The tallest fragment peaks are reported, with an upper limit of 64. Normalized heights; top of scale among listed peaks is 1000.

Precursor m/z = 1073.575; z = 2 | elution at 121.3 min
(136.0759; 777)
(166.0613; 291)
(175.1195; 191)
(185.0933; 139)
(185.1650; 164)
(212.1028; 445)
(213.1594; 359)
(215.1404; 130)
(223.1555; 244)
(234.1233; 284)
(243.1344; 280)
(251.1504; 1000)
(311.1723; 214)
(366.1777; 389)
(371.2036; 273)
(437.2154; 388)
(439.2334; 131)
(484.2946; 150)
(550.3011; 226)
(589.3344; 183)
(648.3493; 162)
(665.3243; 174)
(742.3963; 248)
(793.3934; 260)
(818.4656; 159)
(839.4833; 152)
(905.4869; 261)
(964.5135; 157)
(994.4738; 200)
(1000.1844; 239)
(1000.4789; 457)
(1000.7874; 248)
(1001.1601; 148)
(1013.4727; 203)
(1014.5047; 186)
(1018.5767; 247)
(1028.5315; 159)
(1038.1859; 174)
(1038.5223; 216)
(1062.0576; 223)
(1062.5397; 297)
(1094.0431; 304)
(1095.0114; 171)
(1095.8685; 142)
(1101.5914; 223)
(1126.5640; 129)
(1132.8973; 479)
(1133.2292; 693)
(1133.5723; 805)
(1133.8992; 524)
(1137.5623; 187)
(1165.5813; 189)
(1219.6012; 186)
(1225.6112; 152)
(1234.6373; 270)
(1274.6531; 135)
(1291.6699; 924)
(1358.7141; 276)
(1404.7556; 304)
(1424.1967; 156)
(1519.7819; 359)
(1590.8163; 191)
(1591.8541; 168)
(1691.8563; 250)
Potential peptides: {"VLLETADLGTDLSGIMTLQR": "near certain, 99%"}
Mods: none; Chemical formula: C92H160N24O32S; Theoretical neutral mass: 2145.1351 Da; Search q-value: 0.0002; Measured neutral mass: 2145.135 Da; Stretches of unproven order: V1-L2, L3-E4, T10-D11, G14-I15, M16-Q19
Matched peaks:
(136.0759; 777) (n/a)
(166.0613; 291) (n/a)
(175.1195; 191) (y1)
(185.0933; 139) (n/a)
(185.1650; 164) (a2)
(212.1028; 445) (n/a)
(213.1594; 359) (b2)
(215.1404; 130) (n/a)
(223.1555; 244) (n/a)
(234.1233; 284) (n/a)
(243.1344; 280) (n/a)
(251.1504; 1000) (n/a)
(311.1723; 214) (n/a)
(366.1777; 389) (n/a)
(371.2036; 273) (n/a)
(437.2154; 388) (n/a)
(439.2334; 131) (n/a)
(484.2946; 150) (n/a)
(550.3011; 226) (n/a)
(589.3344; 183) (n/a)
(648.3493; 162) (y5)
(665.3243; 174) (n/a)
(742.3963; 248) (b7)
(793.3934; 260) (n/a)
(818.4656; 159) (y7)
(839.4833; 152) (n/a)
(905.4869; 261) (y8)
(964.5135; 157) (n/a)
(994.4738; 200) (n/a)
(1000.1844; 239) (n/a)
(1000.4789; 457) (n/a)
(1000.7874; 248) (n/a)
(1001.1601; 148) (n/a)
(1013.4727; 203) (n/a)
(1014.5047; 186) (n/a)
(1018.5767; 247) (y9)
(1028.5315; 159) (n/a)
(1038.1859; 174) (n/a)
(1038.5223; 216) (n/a)
(1062.0576; 223) (n/a)
(1062.5397; 297) (n/a)
(1094.0431; 304) (n/a)
(1095.0114; 171) (n/a)
(1095.8685; 142) (n/a)
(1101.5914; 223) (n/a)
(1126.5640; 129) (n/a)
(1132.8973; 479) (n/a)
(1133.2292; 693) (n/a)
(1133.5723; 805) (n/a)
(1133.8992; 524) (n/a)
(1137.5623; 187) (n/a)
(1165.5813; 189) (n/a)
(1219.6012; 186) (n/a)
(1225.6112; 152) (n/a)
(1234.6373; 270) (y11)
(1274.6531; 135) (y12-17)
(1291.6699; 924) (y12)
(1358.7141; 276) (n/a)
(1404.7556; 304) (y13)
(1424.1967; 156) (n/a)
(1519.7819; 359) (y14)
(1590.8163; 191) (y15)
(1591.8541; 168) (n/a)
(1691.8563; 250) (y16)

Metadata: Enzyme used for proteolysis: trypsin. Instrument used: Q Exactive HF.